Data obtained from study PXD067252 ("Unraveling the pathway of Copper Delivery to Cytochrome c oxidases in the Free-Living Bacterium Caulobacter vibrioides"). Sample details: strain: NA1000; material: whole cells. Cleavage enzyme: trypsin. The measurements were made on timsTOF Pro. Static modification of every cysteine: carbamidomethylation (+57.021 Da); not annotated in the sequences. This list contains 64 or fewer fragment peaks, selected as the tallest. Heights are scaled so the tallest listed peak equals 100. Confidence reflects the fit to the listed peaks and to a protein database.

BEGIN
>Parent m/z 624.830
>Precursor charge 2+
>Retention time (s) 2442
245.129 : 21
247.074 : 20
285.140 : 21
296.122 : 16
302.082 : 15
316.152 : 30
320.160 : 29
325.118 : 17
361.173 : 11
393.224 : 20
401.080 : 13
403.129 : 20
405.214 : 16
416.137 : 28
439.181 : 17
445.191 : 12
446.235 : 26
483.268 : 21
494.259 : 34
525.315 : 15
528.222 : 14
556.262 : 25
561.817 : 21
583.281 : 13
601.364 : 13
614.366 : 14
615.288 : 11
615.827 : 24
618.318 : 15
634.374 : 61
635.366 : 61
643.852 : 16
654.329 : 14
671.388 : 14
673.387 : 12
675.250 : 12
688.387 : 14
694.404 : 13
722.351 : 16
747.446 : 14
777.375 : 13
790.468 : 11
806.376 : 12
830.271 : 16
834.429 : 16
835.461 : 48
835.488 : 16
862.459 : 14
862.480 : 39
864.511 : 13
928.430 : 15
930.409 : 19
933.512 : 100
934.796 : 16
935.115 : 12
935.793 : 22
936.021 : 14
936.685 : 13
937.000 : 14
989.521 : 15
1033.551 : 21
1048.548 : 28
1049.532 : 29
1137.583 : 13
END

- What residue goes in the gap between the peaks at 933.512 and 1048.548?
  The gap comes to 115.036. The residue that fits is aspartate (D), residue mass 115.027.

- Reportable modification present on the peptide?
  The answer is no.

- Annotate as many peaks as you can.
  393.22 -> y3, 634.37 -> y6, 747.45 -> y7, 862.48 -> y8, 933.51 -> y9, 1048.55 -> y10, 316.15 -> b3, 615.29 -> b6, 615.83 -> p-H2O++

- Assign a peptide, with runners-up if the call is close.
  #1 SLDADLGLAFAR - very strong